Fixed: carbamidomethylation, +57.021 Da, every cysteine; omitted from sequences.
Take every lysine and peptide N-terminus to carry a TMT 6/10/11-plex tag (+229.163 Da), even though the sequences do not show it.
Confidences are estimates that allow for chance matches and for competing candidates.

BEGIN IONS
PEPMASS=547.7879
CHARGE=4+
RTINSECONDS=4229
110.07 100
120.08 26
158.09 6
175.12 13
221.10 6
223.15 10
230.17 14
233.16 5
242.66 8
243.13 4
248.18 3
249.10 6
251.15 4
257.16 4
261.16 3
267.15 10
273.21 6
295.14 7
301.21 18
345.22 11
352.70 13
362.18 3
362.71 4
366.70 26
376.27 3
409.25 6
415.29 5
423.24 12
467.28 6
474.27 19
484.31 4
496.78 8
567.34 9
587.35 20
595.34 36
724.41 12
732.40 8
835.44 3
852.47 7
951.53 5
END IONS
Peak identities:
175.12: y1
345.22: y3
474.27: y4
587.35: y5
724.41: y6
362.71: y6^2
852.47: y7
951.53: y8
301.21: b1
158.09: y1-17
257.16: y2-17
835.44: y7-17
467.28: b3-98
595.34: b4-98
732.40: b5-98
366.70: b5-98^2
423.24: b6-98^2
496.78: b7-98^2
273.21: a1
223.15: int(HI-28)
233.16: int(IF-28)
243.13: int(IE)
251.15: int(HI)
261.16: int(IF)
267.15: int(FF-28)
295.14: int(FF)
110.07: imm. H
120.08: imm. F
230.17: intact tag
Rank 1: APS(ph)QHIFFVQHIEAVR
Estimated confidence: 99%
Formula: C95[13C]4H152N26[15N]O27P
Explained intensity: 86%
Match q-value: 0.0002
Organism: Homo sapiens

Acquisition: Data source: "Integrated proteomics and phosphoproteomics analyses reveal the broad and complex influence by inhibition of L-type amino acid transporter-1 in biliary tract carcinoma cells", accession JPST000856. Species of origin: Homo sapiens. Conditions of this sample: strain: KKU-213; material: biliary tract cancer cells; extract: IMAC phosphopeptide enrichment. The peptides come from proteins digested with trypsin. Instrument for these spectra: Q Exactive.